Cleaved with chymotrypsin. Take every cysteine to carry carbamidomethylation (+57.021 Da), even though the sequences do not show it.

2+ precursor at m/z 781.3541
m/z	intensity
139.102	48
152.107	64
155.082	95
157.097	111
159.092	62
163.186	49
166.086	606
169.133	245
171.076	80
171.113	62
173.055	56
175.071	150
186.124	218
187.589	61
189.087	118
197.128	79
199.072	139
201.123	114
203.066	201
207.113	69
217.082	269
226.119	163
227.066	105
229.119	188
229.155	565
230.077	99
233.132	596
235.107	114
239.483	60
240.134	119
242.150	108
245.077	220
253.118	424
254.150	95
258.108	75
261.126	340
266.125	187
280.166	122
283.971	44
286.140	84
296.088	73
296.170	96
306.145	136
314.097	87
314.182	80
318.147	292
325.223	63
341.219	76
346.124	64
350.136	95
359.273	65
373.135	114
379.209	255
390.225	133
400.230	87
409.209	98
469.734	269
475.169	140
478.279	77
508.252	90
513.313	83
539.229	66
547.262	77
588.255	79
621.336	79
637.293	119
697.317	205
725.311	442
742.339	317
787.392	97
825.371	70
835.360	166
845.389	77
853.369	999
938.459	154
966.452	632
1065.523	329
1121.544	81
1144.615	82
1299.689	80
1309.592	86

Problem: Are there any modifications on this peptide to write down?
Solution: The answer is no.

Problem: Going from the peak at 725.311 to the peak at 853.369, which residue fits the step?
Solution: The peaks are 128.058 apart, matching glutamine (Q) with residue mass 128.059.

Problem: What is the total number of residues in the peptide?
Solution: 13 residues in total.

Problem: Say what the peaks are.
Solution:
166.086 → y1 +F
253.118 → y2 +S
217.082 → b2 +TD
346.124 → b3 +E
475.169 → b4 +E
588.255 → b5 +L
725.311 → b6 +H
853.369 → b7 +Q
966.452 → b8 +I
1065.523 → b9 +V
1309.592 → b11 +ED
235.107 → y2-H2O
350.136 → y3-H2O
199.072 → b2-H2O
835.360 → b7-H2O
189.087 → a2
697.317 → a6
825.371 → a7
938.459 → a8
341.219 → int. QIV
379.209 → int. LHQ
478.279 → int. HQIV
508.252 → int. ELHQ

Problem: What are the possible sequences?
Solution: TDEELHQIVEDSF, firm

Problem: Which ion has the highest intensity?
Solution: You are looking at b7 at m/z 853.369, which corresponds to the first 7 residues (TDEELHQ), charge 1+.

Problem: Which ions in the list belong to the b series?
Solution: b2, b3, b4, b5, b6, b7, b8, b9 and b11.

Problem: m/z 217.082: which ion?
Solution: m/z 217.082 is labelled b2, which refers to the first 2 residues (TD), charge 1+.

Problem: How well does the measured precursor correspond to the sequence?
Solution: The calculated m/z equals 781.3545; accordingly, the error equals -0.5 ppm.